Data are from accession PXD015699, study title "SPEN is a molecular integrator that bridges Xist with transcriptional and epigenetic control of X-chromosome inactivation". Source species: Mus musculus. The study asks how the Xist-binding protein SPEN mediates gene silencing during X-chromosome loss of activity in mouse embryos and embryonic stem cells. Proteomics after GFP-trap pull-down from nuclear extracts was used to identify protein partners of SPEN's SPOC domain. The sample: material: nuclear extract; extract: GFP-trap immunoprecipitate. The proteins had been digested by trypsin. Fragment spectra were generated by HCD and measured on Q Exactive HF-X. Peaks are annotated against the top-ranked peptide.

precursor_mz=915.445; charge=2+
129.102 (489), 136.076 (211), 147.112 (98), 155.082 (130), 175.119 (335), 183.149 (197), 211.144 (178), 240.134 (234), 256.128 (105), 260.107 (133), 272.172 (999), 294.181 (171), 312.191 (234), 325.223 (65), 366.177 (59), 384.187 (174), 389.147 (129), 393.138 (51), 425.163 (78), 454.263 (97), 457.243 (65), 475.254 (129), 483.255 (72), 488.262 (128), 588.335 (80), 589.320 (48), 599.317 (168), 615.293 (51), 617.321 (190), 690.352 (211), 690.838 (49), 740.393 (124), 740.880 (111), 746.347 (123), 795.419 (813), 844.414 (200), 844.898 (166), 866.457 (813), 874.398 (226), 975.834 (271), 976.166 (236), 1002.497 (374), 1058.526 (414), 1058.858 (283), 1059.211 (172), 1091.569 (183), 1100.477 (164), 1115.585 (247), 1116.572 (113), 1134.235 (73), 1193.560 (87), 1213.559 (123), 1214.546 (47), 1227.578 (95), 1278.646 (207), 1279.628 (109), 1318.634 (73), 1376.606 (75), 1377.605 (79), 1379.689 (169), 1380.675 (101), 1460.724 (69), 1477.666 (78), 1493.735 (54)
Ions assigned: 175.119 y1+ +R, 272.172 y2+ +P, 1100.477 y8+, 1213.559 y9+ +I, 1376.606 y10+ +Y, 1477.666 y11+ +T, 844.414 y13++ +PL, 240.134 b3+ +AAP, 454.263 b5+ +LT, 617.321 b6+ +Y, 488.262 y4-H3PO4+, 746.347 y6-H3PO4+, 874.398 y7-H3PO4+, 1002.497 y8-H3PO4+, 1115.585 y9-H3PO4+, 1278.646 y10-H3PO4+, 1379.689 y11-H3PO4+, 690.352 y11-H3PO4++, 795.419 y13-H3PO4++, 599.317 b6-H2O+, 1460.724 b13-H3PO4+, 866.457 precursor-H3PO4++, 183.149 internal PL-CO, 211.144 internal PL, 294.181 internal PLT-H2O, 312.191 internal PLT, 475.254 internal PLTY, 588.335 internal PLTYI, 136.076 imm Y, 1377.605 y10+ M+1
Candidate: AAPLTYIKQEEFS[+79.9663]PR (98%)
Elemental formula: C80H125N20O27P
Calculated monoisotopic mass: 1828.8761 Da
Intensity explained: 62%
Bonds covered: 8 of 14
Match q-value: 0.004
Measured neutral mass: 1828.875 Da
Residues whose order the peaks leave open: K8-S13